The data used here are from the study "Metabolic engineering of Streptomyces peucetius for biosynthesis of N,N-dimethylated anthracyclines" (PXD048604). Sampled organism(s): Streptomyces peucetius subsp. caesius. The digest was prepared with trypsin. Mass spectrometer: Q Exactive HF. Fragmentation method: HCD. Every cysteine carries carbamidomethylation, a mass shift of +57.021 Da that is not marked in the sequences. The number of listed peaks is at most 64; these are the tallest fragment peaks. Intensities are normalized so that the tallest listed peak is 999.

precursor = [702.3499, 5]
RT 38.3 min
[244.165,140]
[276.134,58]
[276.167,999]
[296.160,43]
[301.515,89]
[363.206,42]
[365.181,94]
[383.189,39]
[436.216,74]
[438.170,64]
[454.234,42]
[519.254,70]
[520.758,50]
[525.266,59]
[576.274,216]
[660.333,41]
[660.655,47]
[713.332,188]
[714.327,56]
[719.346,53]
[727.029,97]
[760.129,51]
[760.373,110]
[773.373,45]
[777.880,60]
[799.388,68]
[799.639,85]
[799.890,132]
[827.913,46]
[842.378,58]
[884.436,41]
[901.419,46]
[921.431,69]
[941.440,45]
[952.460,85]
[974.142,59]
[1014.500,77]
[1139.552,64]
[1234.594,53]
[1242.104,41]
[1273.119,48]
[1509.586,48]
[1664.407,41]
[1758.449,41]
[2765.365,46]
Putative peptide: EALSAAADKGDTTVTVGVRPEHFDVVEHGAGDTR (possible, 60%)
Observed mass: 3506.713 Da
Fragment assignments: 276.17 -> y2, 296.16 -> b3-H2O, 383.19 -> b4-H2O, 454.23 -> b5-H2O, 519.25 -> y5, 520.76 -> y10^2+, 525.27 -> b6-H2O, 576.27 -> y6, 713.33 -> y7, 842.38 -> y8, 884.44 -> y25^3+, 941.44 -> y9, 952.46 -> y17-NH3^2+, 1234.59 -> b24^2+